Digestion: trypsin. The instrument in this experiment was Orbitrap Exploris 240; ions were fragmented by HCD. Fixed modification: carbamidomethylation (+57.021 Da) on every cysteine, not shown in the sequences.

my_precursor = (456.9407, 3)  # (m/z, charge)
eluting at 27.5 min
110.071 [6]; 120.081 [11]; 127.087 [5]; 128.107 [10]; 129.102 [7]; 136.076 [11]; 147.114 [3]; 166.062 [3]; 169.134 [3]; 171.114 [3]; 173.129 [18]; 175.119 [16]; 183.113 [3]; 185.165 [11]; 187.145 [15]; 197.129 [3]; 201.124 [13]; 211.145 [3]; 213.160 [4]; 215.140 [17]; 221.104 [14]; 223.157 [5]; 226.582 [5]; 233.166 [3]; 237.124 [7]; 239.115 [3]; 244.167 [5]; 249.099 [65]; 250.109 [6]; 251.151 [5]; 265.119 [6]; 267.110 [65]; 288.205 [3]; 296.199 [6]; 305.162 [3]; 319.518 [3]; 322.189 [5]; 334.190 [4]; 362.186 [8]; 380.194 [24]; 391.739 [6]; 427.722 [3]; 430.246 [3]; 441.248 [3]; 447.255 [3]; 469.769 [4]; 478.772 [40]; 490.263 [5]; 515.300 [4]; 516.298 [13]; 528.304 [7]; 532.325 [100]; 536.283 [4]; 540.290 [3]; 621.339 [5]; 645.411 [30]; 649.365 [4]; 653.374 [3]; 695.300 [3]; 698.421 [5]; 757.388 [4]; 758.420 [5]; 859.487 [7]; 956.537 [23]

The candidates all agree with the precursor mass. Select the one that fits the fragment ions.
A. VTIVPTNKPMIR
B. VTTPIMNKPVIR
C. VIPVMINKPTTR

Choice A (VTIVPTNKPMIR).

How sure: 0.99
Fragment matches: 175.119 is y1, 288.205 is y2, 516.298 is y4, 859.487 is y7, 430.246 is y7++, 956.537 is y8, 478.772 is y8++, 528.304 is y9++, 201.124 is b2, 469.769 is y8-H2O++, 183.113 is b2-H2O, 296.199 is b3-H2O, 173.129 is a2, 441.248 is int. PTNK